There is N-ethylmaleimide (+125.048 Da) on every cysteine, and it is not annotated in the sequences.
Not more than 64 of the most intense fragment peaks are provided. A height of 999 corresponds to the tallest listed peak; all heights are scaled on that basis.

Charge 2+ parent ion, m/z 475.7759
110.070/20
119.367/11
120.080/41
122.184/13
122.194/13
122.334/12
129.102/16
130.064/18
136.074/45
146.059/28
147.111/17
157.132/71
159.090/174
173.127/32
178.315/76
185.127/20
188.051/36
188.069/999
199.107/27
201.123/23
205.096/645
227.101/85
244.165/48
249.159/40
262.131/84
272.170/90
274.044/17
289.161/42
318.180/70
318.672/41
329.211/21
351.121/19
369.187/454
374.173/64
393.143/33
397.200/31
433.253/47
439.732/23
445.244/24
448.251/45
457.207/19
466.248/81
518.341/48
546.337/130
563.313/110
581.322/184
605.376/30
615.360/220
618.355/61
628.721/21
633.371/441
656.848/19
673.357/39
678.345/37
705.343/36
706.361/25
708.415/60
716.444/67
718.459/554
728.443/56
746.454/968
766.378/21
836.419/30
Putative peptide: RYLISLW (prob. 90%)
PTMs: none
Chemical formula: C47H71N11O10
Monoisotopic mass: 949.5385 Da
Precursor error: -1.4 ppm
Explained intensity: 51%
Backbone bonds with an ion: 4 of 6
Precursor neutral mass: 949.537 Da
Specificity: one end was not made by the enzyme
Peaks accounted for:
- 136.07: immonium Y
- 159.09: immonium W
- 173.13: int IS-28
- 201.12: int IS
- 205.10: y1
- 318.18: y2
- 433.25: b3
- 518.34: a4
- 546.34: b4
- 605.38: a5
- 615.36: b5-18
- 633.37: b5
- 718.46: a6
- 728.44: b6-18
- 746.45: b6

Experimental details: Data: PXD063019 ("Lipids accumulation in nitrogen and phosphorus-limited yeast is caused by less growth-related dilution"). Species listed for the study: Yarrowia lipolytica and Rhodotorula toruloides. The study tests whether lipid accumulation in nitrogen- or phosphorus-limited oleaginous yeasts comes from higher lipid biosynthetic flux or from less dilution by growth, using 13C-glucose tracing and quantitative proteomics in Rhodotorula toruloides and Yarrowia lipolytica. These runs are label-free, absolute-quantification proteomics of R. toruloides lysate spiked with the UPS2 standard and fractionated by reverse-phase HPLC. Experimental condition: strain: IFO0880; material: cells; method: label-free data-dependent acquisition, Orbitrap Fusion Lumos. The digesting enzyme was trypsin. Precursor fragmentation: HCD.